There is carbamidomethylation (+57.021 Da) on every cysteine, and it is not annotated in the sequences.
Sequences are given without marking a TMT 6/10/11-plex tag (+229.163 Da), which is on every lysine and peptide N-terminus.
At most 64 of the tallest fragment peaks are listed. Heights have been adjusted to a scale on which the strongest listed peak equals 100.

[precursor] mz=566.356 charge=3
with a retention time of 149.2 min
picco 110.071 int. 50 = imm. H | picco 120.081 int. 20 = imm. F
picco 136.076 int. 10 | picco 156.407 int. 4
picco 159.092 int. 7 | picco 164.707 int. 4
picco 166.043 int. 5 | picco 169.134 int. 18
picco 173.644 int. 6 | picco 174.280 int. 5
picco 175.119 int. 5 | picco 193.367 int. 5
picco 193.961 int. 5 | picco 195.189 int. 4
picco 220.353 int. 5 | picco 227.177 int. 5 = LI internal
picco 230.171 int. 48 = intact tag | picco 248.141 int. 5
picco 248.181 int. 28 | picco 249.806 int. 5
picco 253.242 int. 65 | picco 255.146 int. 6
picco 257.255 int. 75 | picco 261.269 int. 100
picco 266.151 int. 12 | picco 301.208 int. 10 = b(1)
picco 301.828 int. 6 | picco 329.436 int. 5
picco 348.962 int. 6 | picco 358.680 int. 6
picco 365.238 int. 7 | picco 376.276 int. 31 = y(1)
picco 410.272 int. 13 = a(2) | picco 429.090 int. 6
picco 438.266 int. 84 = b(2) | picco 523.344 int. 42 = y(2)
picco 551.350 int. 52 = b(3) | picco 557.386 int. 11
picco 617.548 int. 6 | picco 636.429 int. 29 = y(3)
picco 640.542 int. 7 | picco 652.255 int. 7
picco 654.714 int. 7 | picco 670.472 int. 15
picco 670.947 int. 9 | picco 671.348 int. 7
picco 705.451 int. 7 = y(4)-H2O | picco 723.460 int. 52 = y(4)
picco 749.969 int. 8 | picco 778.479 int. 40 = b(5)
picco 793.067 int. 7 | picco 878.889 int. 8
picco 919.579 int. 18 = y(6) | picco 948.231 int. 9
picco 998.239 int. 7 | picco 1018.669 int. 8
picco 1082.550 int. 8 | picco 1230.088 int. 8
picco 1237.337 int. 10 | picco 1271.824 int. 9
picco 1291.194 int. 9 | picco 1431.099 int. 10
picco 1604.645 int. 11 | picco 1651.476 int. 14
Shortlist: {"AHLINPVSLFK": "99%"}
Modifications: only the fixed ones
Cleavages seen: 8 of 10
Organism: Mytilus galloprovincialis
Order not fixed by the main ion series: I4-N5, P6-V7

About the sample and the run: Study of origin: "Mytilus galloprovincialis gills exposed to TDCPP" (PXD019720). The analysed material came from Mytilus galloprovincialis. Sample details: run type: fraction series; material: gills; mixed conditions: control, solvent control (acetone) and TDCPP 10 µg/L at 7 and 28 days; extract: high pH reversed-phase peptide fraction; fraction: fraction 8. The protein sample was treated with trypsin for digestion. The instrument used was LTQ Orbitrap Elite.